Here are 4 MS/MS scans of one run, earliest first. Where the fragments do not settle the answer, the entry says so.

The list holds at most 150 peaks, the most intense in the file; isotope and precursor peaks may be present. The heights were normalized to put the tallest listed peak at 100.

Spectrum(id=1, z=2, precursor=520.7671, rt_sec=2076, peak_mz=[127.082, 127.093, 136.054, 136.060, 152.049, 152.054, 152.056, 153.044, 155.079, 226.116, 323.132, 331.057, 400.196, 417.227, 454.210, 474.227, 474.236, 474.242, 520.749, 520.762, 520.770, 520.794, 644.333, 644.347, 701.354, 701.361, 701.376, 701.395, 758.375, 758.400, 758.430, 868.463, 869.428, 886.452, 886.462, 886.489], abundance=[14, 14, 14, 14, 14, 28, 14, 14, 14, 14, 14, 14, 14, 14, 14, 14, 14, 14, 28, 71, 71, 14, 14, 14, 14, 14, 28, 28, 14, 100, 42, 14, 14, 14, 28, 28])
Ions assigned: y5 417.227, y6 +G 474.242, y8 +GL 644.347, y9 +G 701.361, y10 +G 758.400, y11 +Q 886.452, b2 +GP 155.079, b6 454.210, y5-NH3 400.196, y11-NH3 869.428, b4-NH3 323.132, prec++ 520.770
What it could be:
1. GPQGGGLGGGAGR (99%)

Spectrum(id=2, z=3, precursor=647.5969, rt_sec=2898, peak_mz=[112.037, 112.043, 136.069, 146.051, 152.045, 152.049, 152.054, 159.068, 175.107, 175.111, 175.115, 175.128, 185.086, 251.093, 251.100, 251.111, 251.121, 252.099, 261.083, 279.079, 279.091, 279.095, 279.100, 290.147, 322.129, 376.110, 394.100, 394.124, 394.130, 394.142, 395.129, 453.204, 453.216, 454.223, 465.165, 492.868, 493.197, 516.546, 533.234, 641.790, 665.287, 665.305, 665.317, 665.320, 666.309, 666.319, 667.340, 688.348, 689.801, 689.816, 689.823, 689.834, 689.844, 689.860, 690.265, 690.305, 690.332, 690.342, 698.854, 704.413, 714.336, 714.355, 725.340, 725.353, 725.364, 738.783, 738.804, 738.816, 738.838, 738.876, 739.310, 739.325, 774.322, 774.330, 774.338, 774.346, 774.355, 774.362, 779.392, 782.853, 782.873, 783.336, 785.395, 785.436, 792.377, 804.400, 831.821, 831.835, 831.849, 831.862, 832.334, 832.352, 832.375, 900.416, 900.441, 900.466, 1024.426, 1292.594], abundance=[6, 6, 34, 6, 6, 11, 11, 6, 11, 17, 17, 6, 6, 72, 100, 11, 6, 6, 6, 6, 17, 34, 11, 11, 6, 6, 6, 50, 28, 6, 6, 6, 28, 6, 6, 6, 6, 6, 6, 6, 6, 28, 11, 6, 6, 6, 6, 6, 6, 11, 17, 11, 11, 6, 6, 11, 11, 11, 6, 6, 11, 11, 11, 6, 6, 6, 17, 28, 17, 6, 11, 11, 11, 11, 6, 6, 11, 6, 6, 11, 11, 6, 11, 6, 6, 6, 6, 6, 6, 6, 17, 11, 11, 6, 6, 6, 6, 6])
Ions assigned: y2 +DR 290.147, y3 +Y 453.204, y5 +PD 665.287, y11++ 690.265, y12++ +P 738.804, y13++ +A 774.322, y13+++ 516.546, y14++ +D 831.835, b2 +DY 279.095, b3 +D 394.124, b4 +A 465.165, y12-H3PO4++ 689.816, y13-H3PO4++ 725.340, y14-H3PO4++ 782.853, b2-H2O 261.083, b3-H2O 376.110, a2 251.100, b3 iso1 395.129
What it could be:
1. DYDAPYNGRGS[+79.9663]PDYDR (85%)
2. something unlisted (15%)

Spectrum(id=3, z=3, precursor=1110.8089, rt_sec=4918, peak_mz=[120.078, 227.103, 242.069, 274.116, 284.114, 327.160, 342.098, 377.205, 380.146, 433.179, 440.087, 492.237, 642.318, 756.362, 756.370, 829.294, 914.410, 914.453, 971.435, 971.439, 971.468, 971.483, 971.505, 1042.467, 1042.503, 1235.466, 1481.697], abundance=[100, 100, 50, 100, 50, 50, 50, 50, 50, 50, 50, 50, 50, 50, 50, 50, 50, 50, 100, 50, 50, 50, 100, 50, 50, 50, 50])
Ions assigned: y3 +TTR 377.205, y4 +D 492.237, y6 +YT 756.362, y8 +GT 914.410, y9 +G 971.439, y10 +A 1042.467, b8 829.294, b3-H2O 342.098, internal YTD 380.146, imm(F) 120.078
What it could be:
1. DDEDPEGAYDGAGAGSDDIFGSFAGGTYTDTTR (60%)
2. something unlisted (40%)

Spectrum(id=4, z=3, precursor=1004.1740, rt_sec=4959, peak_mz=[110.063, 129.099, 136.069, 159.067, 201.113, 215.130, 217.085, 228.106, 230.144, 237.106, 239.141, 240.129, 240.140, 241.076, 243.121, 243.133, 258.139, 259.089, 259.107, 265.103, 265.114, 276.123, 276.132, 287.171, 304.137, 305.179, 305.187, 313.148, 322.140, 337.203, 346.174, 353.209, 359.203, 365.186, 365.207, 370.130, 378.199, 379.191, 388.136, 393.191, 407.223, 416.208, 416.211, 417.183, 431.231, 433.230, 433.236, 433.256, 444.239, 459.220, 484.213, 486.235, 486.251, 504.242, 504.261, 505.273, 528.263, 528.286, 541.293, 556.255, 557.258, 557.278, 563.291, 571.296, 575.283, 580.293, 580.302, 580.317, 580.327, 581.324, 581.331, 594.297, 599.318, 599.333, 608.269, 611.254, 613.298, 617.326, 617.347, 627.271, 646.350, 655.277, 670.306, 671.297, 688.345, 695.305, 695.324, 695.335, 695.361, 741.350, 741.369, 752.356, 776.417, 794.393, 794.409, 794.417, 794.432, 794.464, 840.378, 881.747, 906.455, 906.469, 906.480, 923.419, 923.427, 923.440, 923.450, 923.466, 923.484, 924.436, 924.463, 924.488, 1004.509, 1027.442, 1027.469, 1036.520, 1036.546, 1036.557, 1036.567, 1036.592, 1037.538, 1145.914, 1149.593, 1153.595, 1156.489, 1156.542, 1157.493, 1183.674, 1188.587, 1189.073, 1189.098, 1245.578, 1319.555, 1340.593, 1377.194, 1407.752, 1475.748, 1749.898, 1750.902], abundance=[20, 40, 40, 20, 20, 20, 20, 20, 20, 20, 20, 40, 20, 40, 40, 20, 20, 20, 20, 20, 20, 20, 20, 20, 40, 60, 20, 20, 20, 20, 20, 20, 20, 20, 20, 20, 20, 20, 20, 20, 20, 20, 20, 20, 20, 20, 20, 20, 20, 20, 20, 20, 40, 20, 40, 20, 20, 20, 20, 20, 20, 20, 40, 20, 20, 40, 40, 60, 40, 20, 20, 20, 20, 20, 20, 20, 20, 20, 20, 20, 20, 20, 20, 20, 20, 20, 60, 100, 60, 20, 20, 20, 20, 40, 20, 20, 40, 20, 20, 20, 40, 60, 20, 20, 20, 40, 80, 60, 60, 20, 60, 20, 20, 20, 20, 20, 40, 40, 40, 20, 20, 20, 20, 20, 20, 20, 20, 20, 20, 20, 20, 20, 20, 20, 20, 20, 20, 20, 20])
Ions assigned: y3 +GTK 305.179, y4 +Q 433.236, y5 +F 580.302, y6 +D 695.335, y7 +V 794.393, y8 +E 923.450, y9 +I 1036.546, y10 +I 1149.593, y21++ 1188.587, b3 +GTV 258.139, b13++ 688.345, y3-H2O 287.171, y4-NH3 416.211, y5-NH3 563.291, y12-H2O++ 695.361, b3-H2O 240.129, b5-H2O 504.242, b6-H2O 617.326, internal TYI 378.199, internal EEE 388.136, y21++ iso1 1189.098
What it could be:
1. GTVTYIAPTGHYNVEEEIIEVDFQGTK (90%)

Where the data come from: The sample was prepared from Chlamydomonas reinhardtii. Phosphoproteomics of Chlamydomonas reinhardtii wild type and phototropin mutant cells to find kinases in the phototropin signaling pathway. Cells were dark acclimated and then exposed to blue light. Digestion: trypsin. Acquisition instrument: TripleTOF 5600.